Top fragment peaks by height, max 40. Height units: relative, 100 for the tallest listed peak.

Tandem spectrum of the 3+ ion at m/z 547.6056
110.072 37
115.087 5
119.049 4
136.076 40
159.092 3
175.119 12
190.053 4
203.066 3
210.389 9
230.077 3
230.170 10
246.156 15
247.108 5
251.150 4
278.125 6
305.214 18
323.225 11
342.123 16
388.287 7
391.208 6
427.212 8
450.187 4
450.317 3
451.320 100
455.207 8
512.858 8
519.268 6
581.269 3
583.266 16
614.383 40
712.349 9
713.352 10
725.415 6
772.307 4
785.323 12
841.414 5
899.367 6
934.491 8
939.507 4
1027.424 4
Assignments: 451.320 y1 +K[TMTpro], 614.383 y2 +Y, 342.123 b3 +M[Oxidation]GH, 455.207 b4 +L, 583.266 b5 +Q, 785.323 b7 +SD, 899.367 b8 +N, 450.187 b8^2, 1027.424 b9 +Q, 725.415 y3-NH3, 278.125 b3-CH4SO, 391.208 b4-CH4SO, 519.268 b5-CH4SO, 427.212 a4, 203.066 int(SD), 230.077 int(DN), 251.150 int(HL), 110.072 immonium H, 136.076 immonium Y, 305.214 intact tag
Matches:
#1 M[Oxidation]GHLQSDNQYK[TMTpro], favoured
#2 MGH[Oxidation]LQSDNQYK[TMTpro], outside chance
These differ only in where the modification sits.
Source protein: Nebulin-related-anchoring protein (NRAP, A0A9F2R2M4) | Position in protein: 990-1000 | Species: Python bivittatus | Observed mass: 1639.795 Da

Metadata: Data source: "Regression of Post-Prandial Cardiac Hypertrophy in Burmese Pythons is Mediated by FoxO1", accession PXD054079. The sample derives from Python bivittatus. The digesting enzyme was trypsin. The spectra were recorded on Q Exactive HF-X. Fragment peaks have been charge-reduced to 1+ wherever their charge could be determined.